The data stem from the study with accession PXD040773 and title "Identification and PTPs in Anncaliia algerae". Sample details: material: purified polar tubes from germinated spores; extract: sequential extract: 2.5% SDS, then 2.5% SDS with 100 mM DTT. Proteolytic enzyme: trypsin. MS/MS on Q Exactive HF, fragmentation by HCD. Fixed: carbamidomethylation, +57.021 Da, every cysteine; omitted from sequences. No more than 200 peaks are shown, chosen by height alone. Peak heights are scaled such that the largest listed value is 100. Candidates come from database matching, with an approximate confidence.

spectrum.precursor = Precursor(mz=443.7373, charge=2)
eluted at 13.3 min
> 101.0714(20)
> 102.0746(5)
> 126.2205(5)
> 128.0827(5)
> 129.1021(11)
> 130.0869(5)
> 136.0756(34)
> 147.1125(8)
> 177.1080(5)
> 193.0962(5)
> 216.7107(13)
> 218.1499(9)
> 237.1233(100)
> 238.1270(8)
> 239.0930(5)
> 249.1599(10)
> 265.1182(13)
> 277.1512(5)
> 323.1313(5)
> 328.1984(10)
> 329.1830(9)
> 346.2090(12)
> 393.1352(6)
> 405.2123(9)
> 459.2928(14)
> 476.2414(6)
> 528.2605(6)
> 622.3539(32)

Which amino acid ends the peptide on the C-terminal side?
Lysine [K].

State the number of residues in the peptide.
The peptide is 7 residues long.

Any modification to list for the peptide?
No modifications to list.

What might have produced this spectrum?
TYYLQAK
Probability: 99%

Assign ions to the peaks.
* 101.0714 = imm. Q
* 102.0746 = imm. Q M+1
* 129.1021 = y1-H2O
* 130.0869 = y1-NH3
* 136.0756 = imm. Y
* 147.1125 = y1
* 218.1499 = y2
* 237.1233 = a2
* 238.1270 = a2 M+1
* 265.1182 = b2
* 328.1984 = y3-H2O
* 329.1830 = y3-NH3
* 346.2090 = y3
* 405.2123 = int YLQ
* 459.2928 = y4
* 622.3539 = y5

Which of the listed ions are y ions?
y1, y2, y3, y4 and y5.